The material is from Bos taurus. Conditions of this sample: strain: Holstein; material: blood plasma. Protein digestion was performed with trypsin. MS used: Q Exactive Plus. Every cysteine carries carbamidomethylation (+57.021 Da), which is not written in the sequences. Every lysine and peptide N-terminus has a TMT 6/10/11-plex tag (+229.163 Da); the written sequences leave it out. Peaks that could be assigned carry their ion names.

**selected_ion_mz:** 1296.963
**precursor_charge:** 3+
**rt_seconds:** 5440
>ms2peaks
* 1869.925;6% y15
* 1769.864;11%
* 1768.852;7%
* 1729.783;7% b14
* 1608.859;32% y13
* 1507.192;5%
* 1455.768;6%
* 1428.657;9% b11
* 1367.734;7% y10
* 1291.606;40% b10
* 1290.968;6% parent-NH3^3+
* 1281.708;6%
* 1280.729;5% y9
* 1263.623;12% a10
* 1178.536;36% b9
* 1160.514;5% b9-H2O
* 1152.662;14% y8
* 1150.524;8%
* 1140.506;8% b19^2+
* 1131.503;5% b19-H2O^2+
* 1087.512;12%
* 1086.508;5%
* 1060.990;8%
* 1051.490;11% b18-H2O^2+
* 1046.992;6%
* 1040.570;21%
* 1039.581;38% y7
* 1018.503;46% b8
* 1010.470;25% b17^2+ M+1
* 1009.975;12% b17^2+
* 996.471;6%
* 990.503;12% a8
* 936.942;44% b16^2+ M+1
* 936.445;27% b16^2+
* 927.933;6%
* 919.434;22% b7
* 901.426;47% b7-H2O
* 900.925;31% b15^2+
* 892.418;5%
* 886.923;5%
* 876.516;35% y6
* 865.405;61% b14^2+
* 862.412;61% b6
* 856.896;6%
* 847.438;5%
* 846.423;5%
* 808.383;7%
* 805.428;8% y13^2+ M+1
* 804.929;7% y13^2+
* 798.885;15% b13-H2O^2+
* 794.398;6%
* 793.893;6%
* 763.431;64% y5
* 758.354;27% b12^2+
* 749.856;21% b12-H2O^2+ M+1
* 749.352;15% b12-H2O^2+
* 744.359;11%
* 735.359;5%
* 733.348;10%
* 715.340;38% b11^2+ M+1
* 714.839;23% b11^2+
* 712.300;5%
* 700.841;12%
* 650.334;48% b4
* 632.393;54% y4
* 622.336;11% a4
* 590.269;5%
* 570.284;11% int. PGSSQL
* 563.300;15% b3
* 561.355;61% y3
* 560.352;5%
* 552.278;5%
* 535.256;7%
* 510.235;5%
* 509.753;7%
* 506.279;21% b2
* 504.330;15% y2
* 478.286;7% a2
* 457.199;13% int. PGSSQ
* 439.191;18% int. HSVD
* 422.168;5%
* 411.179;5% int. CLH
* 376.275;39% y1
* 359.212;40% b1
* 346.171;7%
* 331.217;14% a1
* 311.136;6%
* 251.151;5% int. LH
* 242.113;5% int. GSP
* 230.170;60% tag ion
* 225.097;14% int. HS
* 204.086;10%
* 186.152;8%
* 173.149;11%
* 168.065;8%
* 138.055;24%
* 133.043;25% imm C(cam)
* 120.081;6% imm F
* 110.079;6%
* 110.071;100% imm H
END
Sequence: EFGSPDGVCLHSVDAAFTCPGSSQLYIMAGQK with an M+1 precursor, probability 80%
Measured neutral mass: 3887.867 Da (M+1 peak)